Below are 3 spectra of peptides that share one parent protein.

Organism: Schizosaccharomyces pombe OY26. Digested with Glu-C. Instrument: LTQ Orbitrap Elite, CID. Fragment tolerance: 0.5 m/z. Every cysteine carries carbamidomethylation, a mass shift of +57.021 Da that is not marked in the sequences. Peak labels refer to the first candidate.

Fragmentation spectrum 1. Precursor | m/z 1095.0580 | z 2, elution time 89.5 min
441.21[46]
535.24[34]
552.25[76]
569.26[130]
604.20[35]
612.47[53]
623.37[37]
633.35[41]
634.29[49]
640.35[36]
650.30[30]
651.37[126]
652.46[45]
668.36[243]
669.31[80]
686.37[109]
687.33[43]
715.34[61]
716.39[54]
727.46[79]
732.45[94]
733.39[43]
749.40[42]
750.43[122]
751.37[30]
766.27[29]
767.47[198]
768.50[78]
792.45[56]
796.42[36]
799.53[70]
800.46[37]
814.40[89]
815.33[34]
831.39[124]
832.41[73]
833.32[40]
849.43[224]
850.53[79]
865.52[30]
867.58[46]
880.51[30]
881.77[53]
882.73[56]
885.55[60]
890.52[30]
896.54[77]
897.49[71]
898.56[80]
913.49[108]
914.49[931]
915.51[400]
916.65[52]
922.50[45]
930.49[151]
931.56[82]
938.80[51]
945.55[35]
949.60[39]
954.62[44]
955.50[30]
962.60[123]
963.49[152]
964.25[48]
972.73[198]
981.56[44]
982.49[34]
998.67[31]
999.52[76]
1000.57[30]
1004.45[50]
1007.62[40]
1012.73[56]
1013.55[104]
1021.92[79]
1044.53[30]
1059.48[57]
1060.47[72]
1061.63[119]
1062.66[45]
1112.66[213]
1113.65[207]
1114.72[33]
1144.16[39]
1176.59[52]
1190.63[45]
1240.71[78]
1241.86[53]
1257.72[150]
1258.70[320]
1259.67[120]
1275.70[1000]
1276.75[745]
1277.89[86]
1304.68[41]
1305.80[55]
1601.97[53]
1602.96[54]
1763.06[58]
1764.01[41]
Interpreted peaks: 612.47 (b6), 727.46 (b7), 767.47 (b8-NH3), 768.50 (b8-NH3 isotope), 867.58 (b9-H2O), 885.55 (b9), 896.54 (y8-H2O), 914.49 (y8), 915.51 (y8 isotope), 981.56 (b10-H2O), 999.52 (b10), 1000.57 (b10 isotope), 1059.48 (y9-H2O), 1060.47 (y9-NH3), 1112.66 (b11), 1190.63 (y10), 1257.72 (b12-H2O), 1258.70 (b12-NH3), 1259.67 (b12-NH3 isotope), 1275.70 (b12), 1276.75 (b12 isotope), 1304.68 (y11), 1601.97 (b15), 1602.96 (b15 isotope)
Assignment: VDVLGKDGTNIYPTQNQVVE
Confidence: 0.99

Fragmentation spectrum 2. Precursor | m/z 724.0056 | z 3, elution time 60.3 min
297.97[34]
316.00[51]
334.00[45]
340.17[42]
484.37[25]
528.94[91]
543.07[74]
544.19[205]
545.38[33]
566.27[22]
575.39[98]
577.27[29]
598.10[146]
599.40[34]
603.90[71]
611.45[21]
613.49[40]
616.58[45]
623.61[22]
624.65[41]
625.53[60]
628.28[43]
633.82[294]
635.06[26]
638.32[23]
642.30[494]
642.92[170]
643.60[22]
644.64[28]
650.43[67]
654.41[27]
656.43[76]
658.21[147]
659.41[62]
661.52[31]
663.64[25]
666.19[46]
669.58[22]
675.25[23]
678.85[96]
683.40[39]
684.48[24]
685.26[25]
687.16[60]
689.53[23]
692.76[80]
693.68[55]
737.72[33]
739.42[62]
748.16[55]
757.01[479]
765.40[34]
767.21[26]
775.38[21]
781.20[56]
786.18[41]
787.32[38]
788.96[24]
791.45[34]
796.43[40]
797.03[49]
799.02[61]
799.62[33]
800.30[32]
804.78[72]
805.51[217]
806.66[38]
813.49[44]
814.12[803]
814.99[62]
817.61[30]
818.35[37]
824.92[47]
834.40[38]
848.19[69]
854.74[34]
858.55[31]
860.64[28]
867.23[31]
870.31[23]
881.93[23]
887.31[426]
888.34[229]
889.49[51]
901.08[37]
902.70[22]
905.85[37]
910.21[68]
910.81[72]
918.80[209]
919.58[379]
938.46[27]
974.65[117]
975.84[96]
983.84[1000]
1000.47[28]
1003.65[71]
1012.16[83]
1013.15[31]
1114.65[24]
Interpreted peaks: 334.00 (y3), 528.94 (b10²⁺), 544.19 (y5), 545.38 (y5 isotope), 598.10 (b6), 642.30 (b12²⁺), 658.21 (y6), 659.41 (y6 isotope), 692.76 (b13²⁺), 757.01 (b14²⁺), 814.12 (b15²⁺), 887.31 (y8), 888.34 (y8 isotope), 918.80 (b17²⁺), 974.65 (b18-H2O²⁺), 983.84 (b18²⁺), 1000.47 (y9), 1012.16 (b19²⁺)
Assignment: PSQGNNKNSENITQNPIEGE
Confidence: 0.99

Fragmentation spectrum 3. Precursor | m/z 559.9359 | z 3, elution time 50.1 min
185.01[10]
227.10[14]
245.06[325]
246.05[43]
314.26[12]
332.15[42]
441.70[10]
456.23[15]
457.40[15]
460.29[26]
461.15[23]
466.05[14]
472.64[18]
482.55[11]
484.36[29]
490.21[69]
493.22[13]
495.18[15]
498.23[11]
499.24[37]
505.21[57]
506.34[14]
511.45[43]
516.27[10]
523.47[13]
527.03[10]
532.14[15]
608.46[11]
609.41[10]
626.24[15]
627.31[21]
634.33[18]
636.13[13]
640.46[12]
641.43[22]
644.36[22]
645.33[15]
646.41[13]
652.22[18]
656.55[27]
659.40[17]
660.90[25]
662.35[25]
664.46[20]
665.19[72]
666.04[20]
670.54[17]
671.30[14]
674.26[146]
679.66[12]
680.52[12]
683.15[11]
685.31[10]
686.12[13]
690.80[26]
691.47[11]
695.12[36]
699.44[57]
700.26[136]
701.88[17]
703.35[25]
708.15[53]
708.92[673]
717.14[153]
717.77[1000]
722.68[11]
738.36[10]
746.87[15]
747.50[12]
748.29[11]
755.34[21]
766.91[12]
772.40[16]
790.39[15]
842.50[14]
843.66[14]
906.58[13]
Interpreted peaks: 245.06 (y2), 332.15 (y3), 499.24 (b4-NH3), 627.31 (b5-NH3), 644.36 (b5), 665.19 (y6), 666.04 (y6 isotope), 674.26 (b11²⁺), 717.77 (b12²⁺), 755.34 (b6-NH3)
Assignment: QKQMQQKLDSMSPE
Confidence: 0.99

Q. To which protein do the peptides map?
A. Uncharacterized protein C12G12.07c (SPAC12G12.07c, Q09871).

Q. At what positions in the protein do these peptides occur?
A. PSQGNNKNSENITQNPIEGE (2-21), VDVLGKDGTNIYPTQNQVVE (290-309), QKQMQQKLDSMSPE (310-323).

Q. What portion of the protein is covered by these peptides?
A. 54 out of 412 residues (13%).